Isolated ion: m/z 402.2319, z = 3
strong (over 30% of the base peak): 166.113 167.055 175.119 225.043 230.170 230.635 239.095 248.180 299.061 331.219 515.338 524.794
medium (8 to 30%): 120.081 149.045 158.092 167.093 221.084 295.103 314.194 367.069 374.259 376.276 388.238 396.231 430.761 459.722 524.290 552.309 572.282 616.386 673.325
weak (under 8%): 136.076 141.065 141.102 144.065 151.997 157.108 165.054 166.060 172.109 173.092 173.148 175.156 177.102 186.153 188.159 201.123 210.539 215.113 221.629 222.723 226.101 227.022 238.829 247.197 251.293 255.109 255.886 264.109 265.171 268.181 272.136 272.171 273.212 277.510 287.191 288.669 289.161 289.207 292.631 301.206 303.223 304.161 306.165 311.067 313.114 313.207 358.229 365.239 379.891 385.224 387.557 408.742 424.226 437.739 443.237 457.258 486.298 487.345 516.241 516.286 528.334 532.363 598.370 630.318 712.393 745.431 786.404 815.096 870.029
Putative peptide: [+229.1629]-TALTEERR (98%)
Modified residues: a TMT 6/10/11-plex tag on the N-terminus
Elemental formula: C47[13C]4H90N15[15N]O17
Error: -3.0 ppm
Share of listed intensity explained: 39%
Bonds covered: 6 of 7
Neutral mass: 1203.674 Da
Order not shown by the fragments: A2-L3
What each peak is:
157.108	y1-18
158.092	y1-17
166.113	y2^2
175.119	y1
221.629	y3-18^2
230.170	tag ion
230.635	y3^2
303.223	a1
313.207	y2-18
314.194	y2-17
331.219	b1
374.259	a2
396.231	p-18^3
437.739	y7^2
443.237	y3-17
487.345	a3
515.338	b3
516.241	int(TEER)
572.282	y4-17
598.370	b4-18
616.386	b4
673.325	y5-17
745.431	b5
786.404	y6-17

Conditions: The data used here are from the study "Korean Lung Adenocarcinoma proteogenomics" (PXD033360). The sample was sourced from Homo sapiens. The sample: material: lung tissue; clinical group: never-smoker lung adenocarcinoma without EGFR or ALK alteration; extract: tryptic peptides, high-pH reversed-phase fraction, global proteome; fraction: 5. The protease here was trypsin. The measurements used Q Exactive as the mass spectrometer and HCD for fragmentation.